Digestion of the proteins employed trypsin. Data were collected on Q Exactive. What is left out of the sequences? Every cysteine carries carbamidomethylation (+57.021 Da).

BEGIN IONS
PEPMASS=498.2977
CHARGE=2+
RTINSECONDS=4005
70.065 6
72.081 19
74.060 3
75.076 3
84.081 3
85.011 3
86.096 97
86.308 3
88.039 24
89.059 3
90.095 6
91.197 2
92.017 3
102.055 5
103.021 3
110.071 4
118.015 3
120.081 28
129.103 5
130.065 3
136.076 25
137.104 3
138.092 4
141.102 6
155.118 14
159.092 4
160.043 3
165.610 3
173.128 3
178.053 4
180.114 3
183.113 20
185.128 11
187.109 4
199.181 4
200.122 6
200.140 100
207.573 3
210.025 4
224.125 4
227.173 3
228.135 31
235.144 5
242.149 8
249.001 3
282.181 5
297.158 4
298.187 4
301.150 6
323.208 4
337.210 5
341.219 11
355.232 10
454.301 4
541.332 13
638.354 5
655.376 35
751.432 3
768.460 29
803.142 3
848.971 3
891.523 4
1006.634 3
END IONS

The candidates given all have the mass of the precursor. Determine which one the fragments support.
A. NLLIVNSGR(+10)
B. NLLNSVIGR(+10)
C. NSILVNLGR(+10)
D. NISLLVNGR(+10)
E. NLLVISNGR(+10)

The answer is B, NLLNSVIGR(+10).

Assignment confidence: 99%
Ion assignments:
a2 200.140
immonium L/I 86.096
y6 655.376
b2 228.135
y7 768.460
immonium V 72.081
y5 541.332
b3 341.219
y1 185.128
y3 355.232
y2 242.149
internal NSV 301.150
y6-NH3 638.354
b3-H2O 323.208
internal LL-CO 199.181
y4 454.301
internal SV 187.109
y7-NH3 751.432
internal LL 227.173